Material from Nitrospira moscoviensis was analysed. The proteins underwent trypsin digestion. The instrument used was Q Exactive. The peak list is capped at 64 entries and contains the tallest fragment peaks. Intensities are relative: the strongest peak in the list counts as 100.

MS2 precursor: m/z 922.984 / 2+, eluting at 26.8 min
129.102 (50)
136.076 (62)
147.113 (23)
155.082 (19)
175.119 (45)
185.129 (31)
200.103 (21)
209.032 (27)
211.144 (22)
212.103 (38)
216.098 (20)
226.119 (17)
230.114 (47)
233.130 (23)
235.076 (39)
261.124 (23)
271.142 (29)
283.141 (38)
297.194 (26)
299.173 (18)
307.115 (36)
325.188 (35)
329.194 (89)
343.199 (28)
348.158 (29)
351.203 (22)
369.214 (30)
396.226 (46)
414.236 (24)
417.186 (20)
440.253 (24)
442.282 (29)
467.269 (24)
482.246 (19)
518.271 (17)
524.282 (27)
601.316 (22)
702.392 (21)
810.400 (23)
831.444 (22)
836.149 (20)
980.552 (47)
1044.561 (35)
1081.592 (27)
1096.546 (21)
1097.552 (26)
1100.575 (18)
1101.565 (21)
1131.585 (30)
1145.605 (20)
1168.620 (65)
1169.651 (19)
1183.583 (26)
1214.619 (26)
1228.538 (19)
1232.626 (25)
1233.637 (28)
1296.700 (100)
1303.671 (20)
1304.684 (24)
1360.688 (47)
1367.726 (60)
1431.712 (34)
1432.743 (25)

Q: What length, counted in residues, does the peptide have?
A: Its length is 20 residues.

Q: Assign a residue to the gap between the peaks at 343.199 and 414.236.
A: The residue matching the gap of 71.037 is alanine (A), residue mass 71.037.

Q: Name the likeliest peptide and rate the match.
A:
1. AGTLAAGASTGGVELM[Oxidation]LPGR: secure, 99%

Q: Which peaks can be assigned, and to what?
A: y1 (175.119) | y3 (329.194) | y4 (442.282) | y6 (702.392) | y7 (831.444) | y10 (1044.561) | y11 (1145.605) | y12 (1232.626) | y13 (1303.671) | y14 (1360.688) | y15 (1431.712) | b3 (230.114) | b4 (343.199) | b5 (414.236) | y10-CH4SO (980.552) | y12-H2O (1214.619) | y14-CH4SO (1296.700) | y15-CH4SO (1367.726) | b3-H2O (212.103) | b4-H2O (325.188) | b5-H2O (396.226) | b6-H2O (467.269) | b7-H2O (524.282) | internal AAG (200.103) | internal GAS (216.098) | internal AAGA (271.142) | y12 isotope (1233.637) | y13 isotope (1304.684)

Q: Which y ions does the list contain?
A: y1, y3, y4, y6, y7, y10, y11, y12, y13, y14 and y15.

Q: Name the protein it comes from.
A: Isoaspartyl peptidase (iaaA, A0A0K2GJH6), residues 169 to 188.

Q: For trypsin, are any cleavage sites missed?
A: There are none.